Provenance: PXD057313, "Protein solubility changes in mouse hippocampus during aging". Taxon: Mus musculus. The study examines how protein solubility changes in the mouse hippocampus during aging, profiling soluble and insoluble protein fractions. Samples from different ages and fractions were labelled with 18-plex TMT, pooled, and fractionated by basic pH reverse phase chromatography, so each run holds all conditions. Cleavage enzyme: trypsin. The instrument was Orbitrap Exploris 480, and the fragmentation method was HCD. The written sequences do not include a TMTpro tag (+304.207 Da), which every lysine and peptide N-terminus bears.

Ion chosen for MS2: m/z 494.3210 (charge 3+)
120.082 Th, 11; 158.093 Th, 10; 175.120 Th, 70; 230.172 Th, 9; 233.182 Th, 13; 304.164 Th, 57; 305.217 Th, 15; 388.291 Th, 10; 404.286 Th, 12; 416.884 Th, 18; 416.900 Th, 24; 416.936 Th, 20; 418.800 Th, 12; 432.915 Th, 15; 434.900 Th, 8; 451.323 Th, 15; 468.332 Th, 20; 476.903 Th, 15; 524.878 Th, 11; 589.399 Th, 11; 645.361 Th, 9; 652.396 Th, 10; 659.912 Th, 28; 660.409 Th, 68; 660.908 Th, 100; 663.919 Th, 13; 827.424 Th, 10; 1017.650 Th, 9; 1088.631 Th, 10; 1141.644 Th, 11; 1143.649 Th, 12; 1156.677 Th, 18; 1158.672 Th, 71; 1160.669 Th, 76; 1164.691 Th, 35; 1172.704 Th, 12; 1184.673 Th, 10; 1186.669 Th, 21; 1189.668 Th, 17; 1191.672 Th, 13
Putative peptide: VKVLEER (high)
Error: +9.5 ppm; Cleavages seen: 6 of 6; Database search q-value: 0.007; From protein: Nuclear mitotic apparatus protein 1 (Numa1, E9Q7G0); Species: Mus musculus
Peak labels: 158.09 -> y1-NH3, 175.12 -> y1, 304.16 -> y2, 305.22 -> tag ion, 404.29 -> b1, 418.80 -> b2²⁺, 468.33 -> b3²⁺, 524.88 -> b4²⁺, 589.40 -> b5²⁺, 645.36 -> y5